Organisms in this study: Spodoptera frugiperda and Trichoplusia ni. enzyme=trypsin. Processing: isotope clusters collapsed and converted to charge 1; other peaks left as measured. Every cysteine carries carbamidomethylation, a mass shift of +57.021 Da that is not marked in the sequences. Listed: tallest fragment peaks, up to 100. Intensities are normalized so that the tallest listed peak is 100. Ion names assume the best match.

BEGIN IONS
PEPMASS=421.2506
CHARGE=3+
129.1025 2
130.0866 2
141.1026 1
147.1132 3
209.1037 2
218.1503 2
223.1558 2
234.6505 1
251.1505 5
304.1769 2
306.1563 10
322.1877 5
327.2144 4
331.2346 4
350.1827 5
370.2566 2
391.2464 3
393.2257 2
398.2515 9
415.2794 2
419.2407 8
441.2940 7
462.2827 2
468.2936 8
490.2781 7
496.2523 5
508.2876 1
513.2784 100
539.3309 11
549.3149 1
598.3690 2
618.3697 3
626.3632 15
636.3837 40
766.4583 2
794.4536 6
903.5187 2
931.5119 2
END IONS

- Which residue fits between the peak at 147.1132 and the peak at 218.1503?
  The spacing comes out at 71.0371. That corresponds to alanine (A), residue mass 71.0371.

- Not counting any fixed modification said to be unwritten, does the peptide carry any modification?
  No, there is none to report.

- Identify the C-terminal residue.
  K, that is, lysine.

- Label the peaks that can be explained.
  147.1132 → y_1
218.1503 → y_2
331.2346 → y_3
468.2936 → y_4
234.6505 → y_4^2
539.3309 → y_5
636.3837 → y_6
327.2144 → b_3
398.2515 → b_4
513.2784 → b_5
626.3632 → b_6
794.4536 → b_8
931.5119 → b_9
129.1025 → y_1-18
130.0866 → y_1-17
496.2523 → b_5-17
549.3149 → b_11-18^2
370.2566 → a_4
598.3690 → a_6
766.4583 → a_8
903.5187 → a_9
209.1037 → int(AH)
223.1558 → int(HL-28)
251.1505 → int(HL)
306.1563 → int(PAH)
322.1877 → int(AHL)
393.2257 → int(AHLA)
419.2407 → int(LPAH)
490.2781 → int(PAHLA)

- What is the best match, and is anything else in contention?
  RVAADLPAHLAK, near certain, 99%

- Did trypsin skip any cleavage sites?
  Yes: after R1 (1 in all).